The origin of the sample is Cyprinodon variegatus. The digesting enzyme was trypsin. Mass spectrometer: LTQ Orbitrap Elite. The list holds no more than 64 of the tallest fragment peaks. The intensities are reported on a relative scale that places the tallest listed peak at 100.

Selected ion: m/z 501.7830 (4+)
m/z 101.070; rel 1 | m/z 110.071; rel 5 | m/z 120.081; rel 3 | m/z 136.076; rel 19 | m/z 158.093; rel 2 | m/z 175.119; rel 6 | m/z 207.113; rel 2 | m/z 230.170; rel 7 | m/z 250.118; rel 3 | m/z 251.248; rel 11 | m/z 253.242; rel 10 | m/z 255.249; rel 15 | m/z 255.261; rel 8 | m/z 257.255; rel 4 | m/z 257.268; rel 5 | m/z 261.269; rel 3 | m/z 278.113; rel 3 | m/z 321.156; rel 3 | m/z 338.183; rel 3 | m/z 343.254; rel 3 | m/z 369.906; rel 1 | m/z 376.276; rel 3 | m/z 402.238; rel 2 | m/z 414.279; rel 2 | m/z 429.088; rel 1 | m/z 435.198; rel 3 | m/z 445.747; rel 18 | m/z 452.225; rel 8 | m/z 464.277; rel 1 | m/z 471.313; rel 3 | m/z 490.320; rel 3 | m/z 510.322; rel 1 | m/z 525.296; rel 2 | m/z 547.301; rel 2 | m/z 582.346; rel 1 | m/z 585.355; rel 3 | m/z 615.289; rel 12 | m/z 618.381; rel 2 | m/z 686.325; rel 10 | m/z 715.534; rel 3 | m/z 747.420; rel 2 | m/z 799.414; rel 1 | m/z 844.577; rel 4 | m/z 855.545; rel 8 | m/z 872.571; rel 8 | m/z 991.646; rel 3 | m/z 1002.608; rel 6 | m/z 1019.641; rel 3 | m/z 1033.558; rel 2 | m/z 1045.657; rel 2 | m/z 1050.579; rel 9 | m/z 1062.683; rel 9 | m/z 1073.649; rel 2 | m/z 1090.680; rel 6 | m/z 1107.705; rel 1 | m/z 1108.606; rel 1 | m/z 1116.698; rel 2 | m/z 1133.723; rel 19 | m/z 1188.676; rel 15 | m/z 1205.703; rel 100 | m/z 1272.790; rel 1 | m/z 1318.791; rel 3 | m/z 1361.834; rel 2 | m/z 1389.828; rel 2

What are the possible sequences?
[+229.1629]-RK[+229.1629]EFADIAYNYR, probability 0.99

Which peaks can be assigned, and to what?
120.081 imm(F) | 136.076 imm(Y) | 158.093 y1-NH3 | 175.119 y1 | 230.170 whole tag | 250.118 int YN-CO | 278.113 int YN | 321.156 y2-NH3 | 338.183 y2 | 435.198 y3-NH3 | 452.225 y3 | 510.322 b4²⁺ | 615.289 y4 | 686.325 y5 | 715.534 a2 | 799.414 y6 | 844.577 a3 | 855.545 b3-NH3 | 872.571 b3 | 991.646 a4 | 1002.608 b4-NH3 | 1019.641 b4 | 1062.683 a5 | 1073.649 b5-NH3 | 1090.680 b5 | 1188.676 b6-NH3 | 1205.703 b6 | 1318.791 b7 | 1361.834 a8 | 1389.828 b8

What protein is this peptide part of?
Phenylalanine-4-hydroxylase (A0A3Q2D4E9), residues 183 to 194.

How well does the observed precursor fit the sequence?
From the calculated m/z, 501.7821, an error of +1.7 ppm follows.

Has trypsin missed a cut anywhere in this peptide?
Yes; the enzyme missed 2, after R1 and K2.